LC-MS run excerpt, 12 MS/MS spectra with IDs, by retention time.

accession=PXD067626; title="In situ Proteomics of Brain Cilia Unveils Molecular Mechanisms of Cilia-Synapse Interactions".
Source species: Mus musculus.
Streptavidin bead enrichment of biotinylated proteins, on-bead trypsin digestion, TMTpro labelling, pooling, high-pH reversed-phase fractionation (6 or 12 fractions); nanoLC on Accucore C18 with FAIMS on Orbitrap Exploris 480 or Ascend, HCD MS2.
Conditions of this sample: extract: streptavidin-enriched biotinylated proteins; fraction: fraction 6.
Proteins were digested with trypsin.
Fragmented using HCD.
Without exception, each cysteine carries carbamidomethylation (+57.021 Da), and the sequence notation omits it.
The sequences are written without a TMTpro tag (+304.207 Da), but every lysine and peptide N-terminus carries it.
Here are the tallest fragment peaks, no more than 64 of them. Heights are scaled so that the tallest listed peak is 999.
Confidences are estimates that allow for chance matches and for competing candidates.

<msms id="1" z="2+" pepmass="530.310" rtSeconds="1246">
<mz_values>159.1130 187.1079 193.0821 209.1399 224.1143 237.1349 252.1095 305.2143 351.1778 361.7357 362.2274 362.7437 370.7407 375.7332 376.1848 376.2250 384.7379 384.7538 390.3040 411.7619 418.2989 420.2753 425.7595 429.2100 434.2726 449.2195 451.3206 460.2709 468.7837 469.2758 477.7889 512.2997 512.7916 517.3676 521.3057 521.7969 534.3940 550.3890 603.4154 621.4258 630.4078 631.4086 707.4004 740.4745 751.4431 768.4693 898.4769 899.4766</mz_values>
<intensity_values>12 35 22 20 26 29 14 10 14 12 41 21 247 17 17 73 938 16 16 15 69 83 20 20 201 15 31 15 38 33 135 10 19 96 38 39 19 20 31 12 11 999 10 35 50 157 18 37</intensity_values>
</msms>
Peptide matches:
1. LVNHVSS 0.98
Modified residues: only the fixed ones
Chemical formula: C40[13C]7H79N11[15N]2O14
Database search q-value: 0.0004
Organism: Mus musculus
Labelled peaks: 159.1130 [int(VS-28)]; 187.1079 [int(VS)]; 193.0821 [y2]; 209.1399 [int(HV-28)]; 224.1143 [int(NH-28)]; 237.1349 [int(HV)]; 252.1095 [int(NH)]; 305.2143 [whole tag]; 351.1778 [int(VNH)]; 375.7332 [b4-18^2+]; 376.2250 [b4-17^2+]; 384.7379 [b4^2+]; 390.3040 [a1]; 418.2989 [b1]; 425.7595 [b5-17^2+]; 429.2100 [y4]; 434.2726 [b5^2+]; 468.7837 [b6-18^2+]; 469.2758 [b6-17^2+]; 477.7889 [b6^2+]; 517.3676 [b2]; 521.3057 [precursor-18^2+]; 521.7969 [precursor-17^2+]; 603.4154 [a3]; 631.4086 [b3]; 740.4745 [a4]; 751.4431 [b4-17]; 768.4693 [b4]

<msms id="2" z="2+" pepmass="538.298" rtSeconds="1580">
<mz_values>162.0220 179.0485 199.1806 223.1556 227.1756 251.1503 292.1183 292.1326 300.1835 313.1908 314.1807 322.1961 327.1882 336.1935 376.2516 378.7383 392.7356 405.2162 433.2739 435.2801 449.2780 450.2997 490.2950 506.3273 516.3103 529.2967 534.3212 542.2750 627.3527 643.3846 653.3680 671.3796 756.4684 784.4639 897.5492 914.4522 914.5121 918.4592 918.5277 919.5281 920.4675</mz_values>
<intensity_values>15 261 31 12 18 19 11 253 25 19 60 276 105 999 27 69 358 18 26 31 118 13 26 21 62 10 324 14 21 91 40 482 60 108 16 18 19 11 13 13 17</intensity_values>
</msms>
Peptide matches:
1. AGTHILC 0.99
Modified residues: only the fixed ones
Chemical formula: C40[13C]7H79N11[15N]2O13S
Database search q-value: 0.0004
Labelled peaks: 179.0485 [y1]; 199.1806 [int(IL-28)]; 223.1556 [int(HI-28)]; 227.1756 [int(IL)]; 251.1503 [int(HI)]; 292.1326 [y2]; 327.1882 [b4-18^2+]; 336.1935 [b4^2+]; 376.2516 [b1]; 392.7356 [b5^2+]; 405.2162 [y3]; 433.2739 [b2]; 449.2780 [b6^2+]; 506.3273 [a3]; 516.3103 [b3-18]; 529.2967 [precursor-18^2+]; 534.3212 [b3]; 542.2750 [y4]; 643.3846 [a4]; 653.3680 [b4-18]; 671.3796 [b4]; 756.4684 [a5]; 784.4639 [b5]; 897.5492 [b6]

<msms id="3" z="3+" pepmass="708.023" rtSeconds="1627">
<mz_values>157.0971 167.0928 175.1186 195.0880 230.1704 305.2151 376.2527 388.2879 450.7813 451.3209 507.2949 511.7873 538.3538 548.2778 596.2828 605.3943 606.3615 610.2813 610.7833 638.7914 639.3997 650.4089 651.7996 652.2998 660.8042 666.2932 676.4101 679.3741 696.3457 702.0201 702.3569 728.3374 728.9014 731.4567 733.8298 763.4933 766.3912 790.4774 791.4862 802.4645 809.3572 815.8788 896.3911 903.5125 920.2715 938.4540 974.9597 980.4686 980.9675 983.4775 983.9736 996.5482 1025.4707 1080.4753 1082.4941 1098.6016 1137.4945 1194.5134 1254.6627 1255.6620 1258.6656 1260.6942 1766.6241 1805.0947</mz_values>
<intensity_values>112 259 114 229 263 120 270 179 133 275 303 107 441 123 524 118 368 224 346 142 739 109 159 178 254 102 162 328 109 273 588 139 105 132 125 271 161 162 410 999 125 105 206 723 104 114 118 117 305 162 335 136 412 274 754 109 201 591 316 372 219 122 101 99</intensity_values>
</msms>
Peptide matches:
1. AMVCGSDGHTYTSK 0.99
Modified residues: only the fixed ones
Chemical formula: C77[13C]14H146N20[15N]4O29S2
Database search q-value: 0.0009
Organism: Mus musculus
Labelled peaks: 167.0928 [int(GH-28)]; 195.0880 [int(GH)]; 305.2151 [whole tag]; 376.2527 [b1]; 451.3209 [y1]; 507.2949 [b2]; 511.7873 [y6-18^2+]; 538.3538 [y2]; 606.3615 [b3]; 610.2813 [b9^2+]; 639.3997 [y3]; 651.7996 [b10-18^2+]; 652.2998 [b10-18^2+ iso1]; 660.8042 [b10^2+]; 702.0201 [precursor-18^3+]; 702.3569 [precursor-18^3+ iso1]; 766.3912 [b4]; 802.4645 [y4]; 903.5125 [y5]; 1025.4707 [b7]; 1082.4941 [b8]

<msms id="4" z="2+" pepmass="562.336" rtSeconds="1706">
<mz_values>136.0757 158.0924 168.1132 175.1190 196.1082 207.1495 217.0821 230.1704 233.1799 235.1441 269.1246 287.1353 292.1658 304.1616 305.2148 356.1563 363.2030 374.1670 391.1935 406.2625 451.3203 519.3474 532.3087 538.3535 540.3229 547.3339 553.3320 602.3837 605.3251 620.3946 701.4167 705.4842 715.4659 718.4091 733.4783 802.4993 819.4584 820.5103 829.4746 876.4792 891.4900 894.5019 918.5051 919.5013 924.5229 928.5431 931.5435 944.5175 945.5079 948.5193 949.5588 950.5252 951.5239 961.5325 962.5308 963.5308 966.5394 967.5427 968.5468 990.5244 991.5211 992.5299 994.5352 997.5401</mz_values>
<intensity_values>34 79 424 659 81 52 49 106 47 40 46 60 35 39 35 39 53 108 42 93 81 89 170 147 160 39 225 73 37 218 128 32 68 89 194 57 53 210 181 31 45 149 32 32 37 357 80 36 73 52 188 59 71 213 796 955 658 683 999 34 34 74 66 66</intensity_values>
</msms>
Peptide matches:
1. TLTLSER 0.99
Modified residues: only the fixed ones
Chemical formula: C42[13C]7H87N11[15N]2O16
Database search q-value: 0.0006
Organism: Mus musculus
Labelled peaks: 158.0924 [y1-17]; 175.1190 [y1]; 287.1353 [y2-17]; 304.1616 [y2]; 305.2148 [whole tag]; 374.1670 [y3-17]; 391.1935 [y3]; 406.2625 [b1]; 519.3474 [b2]; 553.3320 [precursor-18^2+]; 602.3837 [b3-18]; 605.3251 [y5]; 620.3946 [b3]; 705.4842 [a4]; 715.4659 [b4-18]; 718.4091 [y6]; 733.4783 [b4]; 802.4993 [b5-18]; 820.5103 [b5]; 931.5435 [b6-18]; 949.5588 [b6]

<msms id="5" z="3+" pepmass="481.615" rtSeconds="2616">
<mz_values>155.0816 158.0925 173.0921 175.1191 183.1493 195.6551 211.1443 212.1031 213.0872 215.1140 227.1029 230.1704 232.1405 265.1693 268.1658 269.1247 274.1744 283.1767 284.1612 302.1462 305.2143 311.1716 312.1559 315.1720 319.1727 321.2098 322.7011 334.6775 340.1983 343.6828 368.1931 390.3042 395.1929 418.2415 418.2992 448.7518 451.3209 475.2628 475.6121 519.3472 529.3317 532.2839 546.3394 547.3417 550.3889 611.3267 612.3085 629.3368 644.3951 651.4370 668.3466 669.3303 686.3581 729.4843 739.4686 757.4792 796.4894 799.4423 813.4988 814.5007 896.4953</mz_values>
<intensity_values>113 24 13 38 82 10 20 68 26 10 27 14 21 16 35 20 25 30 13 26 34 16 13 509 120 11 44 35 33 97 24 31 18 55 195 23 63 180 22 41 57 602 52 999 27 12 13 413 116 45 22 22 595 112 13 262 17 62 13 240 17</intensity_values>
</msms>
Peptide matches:
1. LEPLGPGGVSGR 0.99
Modified residues: only the fixed ones
Chemical formula: C57[13C]7H108N16[15N]2O19
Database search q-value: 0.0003
Organism: Mus musculus
Labelled peaks: 155.0816 [int(GP)]; 158.0925 [y1-17]; 175.1191 [y1]; 183.1493 [int(PL-28)]; 211.1443 [int(PL)]; 212.1031 [int(GPG)]; 215.1140 [y2-17]; 227.1029 [int(EP)]; 232.1405 [y2]; 268.1658 [int(PLG)]; 269.1247 [int(GPGG)]; 302.1462 [y3-17]; 305.2143 [whole tag]; 311.1716 [int(PGGV)]; 315.1720 [y7^2+]; 319.1727 [y3]; 334.6775 [y8-18^2+]; 343.6828 [y8^2+]; 390.3042 [a1]; 418.2415 [y4]; 418.2992 [b1]; 448.7518 [y10^2+]; 475.2628 [y5]; 475.6121 [precursor-18^3+]; 519.3472 [a2]; 529.3317 [b2-18]; 532.2839 [y6]; 547.3417 [b2]; 611.3267 [y7-18]; 612.3085 [y7-17]; 629.3368 [y7]; 644.3951 [b3]; 668.3466 [y8-18]; 669.3303 [y8-17]; 686.3581 [y8]; 729.4843 [a4]; 739.4686 [b4-18]; 757.4792 [b4]; 796.4894 [b5-18]; 799.4423 [y9]; 814.5007 [b5]; 896.4953 [y10]

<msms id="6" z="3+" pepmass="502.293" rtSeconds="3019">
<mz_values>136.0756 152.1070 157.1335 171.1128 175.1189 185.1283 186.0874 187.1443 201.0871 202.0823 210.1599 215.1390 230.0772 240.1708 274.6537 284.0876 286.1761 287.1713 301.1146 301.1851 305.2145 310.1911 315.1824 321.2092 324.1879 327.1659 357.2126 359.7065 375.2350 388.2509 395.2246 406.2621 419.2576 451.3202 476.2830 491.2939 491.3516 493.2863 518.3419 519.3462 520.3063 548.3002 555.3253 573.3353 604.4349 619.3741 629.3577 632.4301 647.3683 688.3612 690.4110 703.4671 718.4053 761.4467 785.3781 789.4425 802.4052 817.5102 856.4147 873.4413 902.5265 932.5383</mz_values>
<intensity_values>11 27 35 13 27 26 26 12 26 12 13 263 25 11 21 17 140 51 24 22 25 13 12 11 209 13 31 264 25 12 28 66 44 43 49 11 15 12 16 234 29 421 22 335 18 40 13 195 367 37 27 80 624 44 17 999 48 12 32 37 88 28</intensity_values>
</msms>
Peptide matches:
1. TLLANDPTSLR 0.99
Modified residues: only the fixed ones
Chemical formula: C59[13C]7H114N16[15N]2O21
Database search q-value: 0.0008
Organism: Mus musculus
Labelled peaks: 175.1189 [y1]; 287.1713 [y5^2+]; 301.1146 [int(AND)]; 305.2145 [whole tag]; 375.2350 [y3]; 406.2621 [b1]; 476.2830 [y4]; 491.3516 [a2]; 519.3462 [b2]; 555.3253 [y5-18]; 573.3353 [y5]; 604.4349 [a3]; 632.4301 [b3]; 688.3612 [y6]; 703.4671 [b4]; 785.3781 [y7-17]; 802.4052 [y7]; 817.5102 [b5]; 856.4147 [y8-17]; 873.4413 [y8]; 932.5383 [b6]

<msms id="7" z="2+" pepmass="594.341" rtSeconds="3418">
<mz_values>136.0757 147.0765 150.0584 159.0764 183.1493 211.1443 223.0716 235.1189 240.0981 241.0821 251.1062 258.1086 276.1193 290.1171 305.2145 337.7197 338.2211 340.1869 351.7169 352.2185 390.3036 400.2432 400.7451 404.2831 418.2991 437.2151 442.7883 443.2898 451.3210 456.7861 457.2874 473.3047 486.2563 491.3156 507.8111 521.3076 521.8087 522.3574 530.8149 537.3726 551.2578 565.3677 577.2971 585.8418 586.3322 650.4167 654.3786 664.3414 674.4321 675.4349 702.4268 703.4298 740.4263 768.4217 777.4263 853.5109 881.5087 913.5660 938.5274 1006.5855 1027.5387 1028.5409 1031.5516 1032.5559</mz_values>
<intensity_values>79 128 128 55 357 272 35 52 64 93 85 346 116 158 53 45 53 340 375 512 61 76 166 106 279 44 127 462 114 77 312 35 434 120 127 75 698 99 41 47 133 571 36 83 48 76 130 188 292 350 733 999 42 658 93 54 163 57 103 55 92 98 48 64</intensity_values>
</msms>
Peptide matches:
1. LFHPLEQ 0.98
Modified residues: only the fixed ones
Chemical formula: C50[13C]7H87N11[15N]2O14
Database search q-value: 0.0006
Organism: Mus musculus
Labelled peaks: 147.0765 [y1]; 258.1086 [y2-18]; 276.1193 [y2]; 305.2145 [whole tag]; 340.1869 [int(PLE)]; 390.3036 [a1]; 400.2432 [b4^2+]; 418.2991 [b1]; 456.7861 [b5^2+]; 486.2563 [y4]; 521.3076 [b6^2+]; 537.3726 [a2]; 565.3677 [b2]; 674.4321 [a3]; 702.4268 [b3]

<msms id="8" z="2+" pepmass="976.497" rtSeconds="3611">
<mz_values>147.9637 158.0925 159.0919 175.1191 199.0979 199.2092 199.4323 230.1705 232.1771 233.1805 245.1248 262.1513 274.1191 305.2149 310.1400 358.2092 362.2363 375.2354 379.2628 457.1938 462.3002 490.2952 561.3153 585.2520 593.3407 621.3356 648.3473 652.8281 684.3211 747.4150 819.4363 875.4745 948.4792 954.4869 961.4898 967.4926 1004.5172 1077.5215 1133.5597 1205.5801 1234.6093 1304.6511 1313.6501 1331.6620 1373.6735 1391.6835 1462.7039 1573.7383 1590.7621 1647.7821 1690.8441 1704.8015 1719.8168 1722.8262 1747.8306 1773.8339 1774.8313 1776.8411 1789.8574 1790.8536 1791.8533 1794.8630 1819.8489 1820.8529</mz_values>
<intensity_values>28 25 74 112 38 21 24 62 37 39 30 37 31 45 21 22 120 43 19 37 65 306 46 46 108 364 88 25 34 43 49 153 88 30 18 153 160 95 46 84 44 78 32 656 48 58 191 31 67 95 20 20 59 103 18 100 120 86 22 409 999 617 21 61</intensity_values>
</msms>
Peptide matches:
1. GQMPTEEQVSWLSR 0.99
Modified residues: only the fixed ones
Chemical formula: C78[13C]7H135N21[15N]2O27S
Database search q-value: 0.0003
Organism: Mus musculus
Labelled peaks: 158.0925 [y1-17]; 159.0919 [immonium W]; 175.1191 [y1]; 245.1248 [y2-17]; 262.1513 [y2]; 274.1191 [int(SW)]; 305.2149 [whole tag]; 358.2092 [y3-17]; 362.2363 [b1]; 375.2354 [y3]; 457.1938 [int(PTEE)]; 462.3002 [a2]; 490.2952 [b2]; 561.3153 [y4]; 585.2520 [int(PTEEQ)]; 593.3407 [a3]; 621.3356 [b3]; 648.3473 [y5]; 684.3211 [int(PTEEQV)]; 747.4150 [y6]; 819.4363 [b5]; 875.4745 [y7]; 948.4792 [b6]; 967.4926 [precursor-18^2+]; 1004.5172 [y8]; 1077.5215 [b7]; 1133.5597 [y9]; 1205.5801 [b8]; 1234.6093 [y10]; 1304.6511 [b9]; 1313.6501 [y11-18]; 1331.6620 [y11]; 1373.6735 [b10-18]; 1391.6835 [b10]; 1462.7039 [y12]; 1573.7383 [y13-17]; 1590.7621 [y13]; 1690.8441 [b12]

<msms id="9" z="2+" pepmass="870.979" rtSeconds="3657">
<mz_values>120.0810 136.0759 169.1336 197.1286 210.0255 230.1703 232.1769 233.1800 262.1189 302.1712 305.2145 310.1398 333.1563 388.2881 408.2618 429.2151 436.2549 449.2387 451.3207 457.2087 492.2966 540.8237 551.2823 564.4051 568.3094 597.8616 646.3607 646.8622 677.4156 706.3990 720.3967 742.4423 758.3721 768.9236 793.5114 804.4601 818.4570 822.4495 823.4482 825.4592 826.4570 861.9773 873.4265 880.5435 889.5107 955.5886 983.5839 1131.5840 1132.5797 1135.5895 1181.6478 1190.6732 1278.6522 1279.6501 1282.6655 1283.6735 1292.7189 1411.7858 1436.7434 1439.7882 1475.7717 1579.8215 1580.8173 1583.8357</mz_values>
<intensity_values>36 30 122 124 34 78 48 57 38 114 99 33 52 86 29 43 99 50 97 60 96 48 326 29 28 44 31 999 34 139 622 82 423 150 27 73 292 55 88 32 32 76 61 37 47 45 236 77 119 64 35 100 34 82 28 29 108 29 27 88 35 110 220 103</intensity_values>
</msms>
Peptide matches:
1. MDKPPDFPVS 0.99
Modified residues: only the fixed ones
Chemical formula: C67[13C]14H127N13[15N]4O22S
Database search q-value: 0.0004
Organism: Mus musculus
Labelled peaks: 120.0810 [immonium F]; 169.1336 [int(PV-28)]; 197.1286 [int(PV)]; 302.1712 [y3]; 305.2145 [whole tag]; 310.1398 [int(PPD)]; 408.2618 [a1]; 436.2549 [b1]; 449.2387 [y4]; 457.2087 [int(PPDF)]; 551.2823 [b2]; 646.8622 [b6^2+]; 720.3967 [b7^2+]; 742.4423 [int(DKPP)]; 758.3721 [y7]; 768.9236 [b8^2+]; 818.4570 [b9^2+]; 861.9773 [precursor-18^2+]; 955.5886 [a3]; 983.5839 [b3]; 1190.6732 [y8]; 1292.7189 [b6]; 1411.7858 [a7]; 1439.7882 [b7]

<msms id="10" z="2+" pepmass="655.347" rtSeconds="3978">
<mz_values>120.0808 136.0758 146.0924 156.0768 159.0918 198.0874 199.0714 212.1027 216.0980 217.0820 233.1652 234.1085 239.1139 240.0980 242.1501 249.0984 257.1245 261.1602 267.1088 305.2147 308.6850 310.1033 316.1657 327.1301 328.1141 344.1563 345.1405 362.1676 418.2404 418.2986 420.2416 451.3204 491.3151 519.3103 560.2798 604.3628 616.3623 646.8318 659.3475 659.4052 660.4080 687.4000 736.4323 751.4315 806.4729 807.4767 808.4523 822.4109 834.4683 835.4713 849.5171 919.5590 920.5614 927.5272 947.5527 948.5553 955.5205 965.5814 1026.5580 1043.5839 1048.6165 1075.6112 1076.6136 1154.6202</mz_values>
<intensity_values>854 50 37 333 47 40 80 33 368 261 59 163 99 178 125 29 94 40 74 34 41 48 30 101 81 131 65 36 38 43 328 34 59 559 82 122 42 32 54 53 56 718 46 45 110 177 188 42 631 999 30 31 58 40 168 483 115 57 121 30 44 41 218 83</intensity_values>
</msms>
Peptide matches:
1. LADFGFAQH 0.85
Modified residues: only the fixed ones
Chemical formula: C55[13C]7H89N13[15N]2O16
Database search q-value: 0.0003
Organism: Mus musculus
Labelled peaks: 120.0808 [immonium F]; 156.0768 [y1]; 267.1088 [y2-17]; 305.2147 [whole tag]; 418.2986 [b1]; 604.3628 [b3]; 646.8318 [precursor-17^2+]; 751.4315 [b4]; 808.4523 [b5]; 927.5272 [a6]; 955.5205 [b6]; 1026.5580 [b7]; 1154.6202 [b8]

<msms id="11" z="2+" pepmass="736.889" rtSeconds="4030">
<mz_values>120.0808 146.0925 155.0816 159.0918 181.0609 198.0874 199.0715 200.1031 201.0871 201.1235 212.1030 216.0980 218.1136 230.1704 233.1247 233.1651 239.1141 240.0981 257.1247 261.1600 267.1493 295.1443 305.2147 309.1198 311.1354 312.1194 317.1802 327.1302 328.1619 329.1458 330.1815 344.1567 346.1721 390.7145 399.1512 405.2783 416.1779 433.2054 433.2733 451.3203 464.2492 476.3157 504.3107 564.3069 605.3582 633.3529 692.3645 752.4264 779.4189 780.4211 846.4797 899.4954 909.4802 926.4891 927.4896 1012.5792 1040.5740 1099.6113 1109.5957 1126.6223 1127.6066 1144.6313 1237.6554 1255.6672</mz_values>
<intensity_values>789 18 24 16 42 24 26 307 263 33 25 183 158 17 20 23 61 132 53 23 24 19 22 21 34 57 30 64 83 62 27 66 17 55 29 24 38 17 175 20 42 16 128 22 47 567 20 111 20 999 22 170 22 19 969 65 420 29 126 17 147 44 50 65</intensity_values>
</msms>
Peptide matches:
1. QAEFFLSQQA 0.99
Modified residues: only the fixed ones
Chemical formula: C61[13C]7H102N14[15N]2O20
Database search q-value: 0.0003
Organism: Mus musculus
Labelled peaks: 120.0808 [immonium F]; 198.0874 [int(SQ-18)]; 200.1031 [y2-18]; 201.0871 [y2-17]; 201.1235 [int(LS)]; 216.0980 [int(SQ)]; 218.1136 [y2]; 233.1651 [int(FL-28)]; 257.1247 [int(QQ)]; 261.1600 [int(FL)]; 267.1493 [int(FF-28)]; 295.1443 [int(FF)]; 305.2147 [whole tag]; 328.1619 [y3-18]; 329.1458 [y3-17]; 344.1567 [int(SQQ)]; 346.1721 [y3]; 405.2783 [a1]; 416.1779 [y4-17]; 433.2054 [y4]; 433.2733 [b1]; 476.3157 [a2]; 504.3107 [b2]; 605.3582 [a3]; 633.3529 [b3]; 752.4264 [a4]; 780.4211 [b4]; 899.4954 [a5]; 909.4802 [b5-18]; 927.4896 [b5]; 1012.5792 [a6]; 1040.5740 [b6]; 1099.6113 [a7]; 1109.5957 [b7-18]; 1127.6066 [b7]; 1237.6554 [b8-18]; 1255.6672 [b8]

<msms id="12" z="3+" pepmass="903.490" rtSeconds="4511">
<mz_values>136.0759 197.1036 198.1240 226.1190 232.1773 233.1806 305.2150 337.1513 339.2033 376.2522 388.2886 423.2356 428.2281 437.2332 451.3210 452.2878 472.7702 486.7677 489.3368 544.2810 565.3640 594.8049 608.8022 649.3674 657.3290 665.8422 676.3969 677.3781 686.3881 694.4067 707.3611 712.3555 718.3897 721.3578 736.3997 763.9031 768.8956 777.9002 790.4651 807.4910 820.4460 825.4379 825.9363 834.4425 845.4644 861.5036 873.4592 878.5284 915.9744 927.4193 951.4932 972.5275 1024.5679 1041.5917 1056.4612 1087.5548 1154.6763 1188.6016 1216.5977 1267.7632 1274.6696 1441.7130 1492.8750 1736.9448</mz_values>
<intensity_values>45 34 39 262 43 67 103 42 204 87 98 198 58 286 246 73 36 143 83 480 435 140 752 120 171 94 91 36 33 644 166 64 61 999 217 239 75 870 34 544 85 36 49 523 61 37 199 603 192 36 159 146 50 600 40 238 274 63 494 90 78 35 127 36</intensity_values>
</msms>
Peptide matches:
1. ALCSHVDEPQLLYAIENK 0.99
Modified residues: only the fixed ones
Chemical formula: C108[13C]14H196N26[15N]4O36S
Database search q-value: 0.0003
Organism: Mus musculus
Labelled peaks: 136.0759 [immonium Y]; 198.1240 [int(PQ-28)]; 226.1190 [int(PQ)]; 305.2150 [whole tag]; 339.2033 [int(PQL)]; 376.2522 [b1]; 428.2281 [b5-18^2+]; 437.2332 [b5^2+]; 451.3210 [y1]; 452.2878 [int(PQLL)]; 486.7677 [b6^2+]; 489.3368 [b2]; 544.2810 [b7^2+]; 565.3640 [y2]; 608.8022 [b8^2+]; 649.3674 [b3]; 657.3290 [b9^2+]; 676.3969 [y3-18]; 677.3781 [y3-17]; 686.3881 [int(PQLLYA)]; 694.4067 [y3]; 712.3555 [b10-18^2+]; 718.3897 [b4-18]; 721.3578 [b10^2+]; 736.3997 [b4]; 768.8956 [b11-18^2+]; 777.9002 [b11^2+]; 790.4651 [y4-17]; 807.4910 [y4]; 825.4379 [b12-18^2+]; 825.9363 [b12-17^2+]; 834.4425 [b12^2+]; 845.4644 [a5]; 861.5036 [y5-17]; 873.4592 [b5]; 878.5284 [y5]; 915.9744 [b13^2+]; 951.4932 [b14^2+]; 972.5275 [b6]; 1024.5679 [y6-17]; 1041.5917 [y6]; 1087.5548 [b7]; 1154.6763 [y7]; 1188.6016 [a8]; 1216.5977 [b8]; 1267.7632 [y8]; 1441.7130 [b10]; 1492.8750 [y10]; 1736.9448 [y12]